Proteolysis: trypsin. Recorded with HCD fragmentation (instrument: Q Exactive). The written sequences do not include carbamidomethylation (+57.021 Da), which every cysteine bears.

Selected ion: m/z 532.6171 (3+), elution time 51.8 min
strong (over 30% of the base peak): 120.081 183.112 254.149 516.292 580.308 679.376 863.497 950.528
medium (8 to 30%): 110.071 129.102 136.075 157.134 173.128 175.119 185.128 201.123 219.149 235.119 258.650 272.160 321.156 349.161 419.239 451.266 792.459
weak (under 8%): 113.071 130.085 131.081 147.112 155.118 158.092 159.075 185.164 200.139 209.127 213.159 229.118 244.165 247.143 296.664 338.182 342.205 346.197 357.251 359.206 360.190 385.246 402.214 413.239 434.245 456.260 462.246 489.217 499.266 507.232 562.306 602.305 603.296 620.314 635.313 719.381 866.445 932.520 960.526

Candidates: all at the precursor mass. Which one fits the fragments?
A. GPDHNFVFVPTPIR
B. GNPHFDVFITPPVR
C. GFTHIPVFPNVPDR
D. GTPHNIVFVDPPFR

Choice D (GTPHNIVFVDPPFR).

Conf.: confident
Identified fragments: {"imm H": 110.071, "imm F": 120.081, "a2": 131.081, "y1-NH3": 158.092, "b2": 159.075, "y1": 175.119, "y4++": 258.650, "PHN internal": 349.161, "y3-NH3": 402.214, "y3": 419.239, "PHNI internal": 462.246, "b5-H2O": 489.217, "y4-NH3": 499.266, "b5": 507.232, "y4": 516.292, "b6-H2O": 602.305, "b6": 620.314, "b7": 719.381, "b8": 866.445}
Likely also present: LSALVEIYR (2+), giving b2 201.123, b3 272.160, y2 338.182, b4 385.246, y3 451.266, y4 580.308, y5 679.376, y6 792.459, y7 863.497, y8 950.528